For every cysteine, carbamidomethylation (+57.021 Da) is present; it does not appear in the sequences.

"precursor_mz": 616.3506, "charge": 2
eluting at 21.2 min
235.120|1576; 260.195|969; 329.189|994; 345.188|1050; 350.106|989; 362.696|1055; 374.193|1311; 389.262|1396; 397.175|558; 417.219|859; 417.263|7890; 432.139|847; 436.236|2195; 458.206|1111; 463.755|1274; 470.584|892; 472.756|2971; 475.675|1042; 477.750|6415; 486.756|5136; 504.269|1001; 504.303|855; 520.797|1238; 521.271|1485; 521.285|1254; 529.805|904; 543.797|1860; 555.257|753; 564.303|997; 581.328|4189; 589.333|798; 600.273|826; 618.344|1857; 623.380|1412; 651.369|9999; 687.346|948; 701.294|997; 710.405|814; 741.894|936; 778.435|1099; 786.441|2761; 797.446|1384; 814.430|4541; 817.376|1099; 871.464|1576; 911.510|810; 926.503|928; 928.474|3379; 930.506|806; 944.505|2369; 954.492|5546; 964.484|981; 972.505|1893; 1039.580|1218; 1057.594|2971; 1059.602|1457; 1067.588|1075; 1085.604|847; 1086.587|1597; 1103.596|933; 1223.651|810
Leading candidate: FLRPHYGTLK
Certainty: secure, 99%
Runners-up: none
Formula: C59H90N16O13
Calculated monoisotopic mass: 1230.6873 Da
Share of listed intensity explained: 60%
Bonds covered: 6 of 9
Taxon: Arabidopsis thaliana
Residues the ladder does not order: F1-R3, P4-H5
Peak labels:
- 260.195: y2
- 581.328: y5
- 417.263: b3
- 651.369: b5
- 814.430: b6
- 871.464: b7
- 436.236: b7^2+
- 972.505: b8
- 486.756: b8^2+
- 1085.604: b9
- 564.303: y5-17
- 797.446: y7-18
- 954.492: b8-18
- 477.750: b8-18^2+
- 1067.588: b9-18
- 389.262: a3
- 623.380: a5
- 786.441: a6
- 944.505: a8
- 1057.594: a9
- 235.120: PH internal
- 504.303: LRPH internal

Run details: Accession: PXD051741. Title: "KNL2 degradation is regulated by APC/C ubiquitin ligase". The sample is from Arabidopsis thaliana. Experimental condition: extract: IgG bead affinity purification, in-gel tryptic digest. The digesting enzyme was trypsin. The measurements were made on maXis.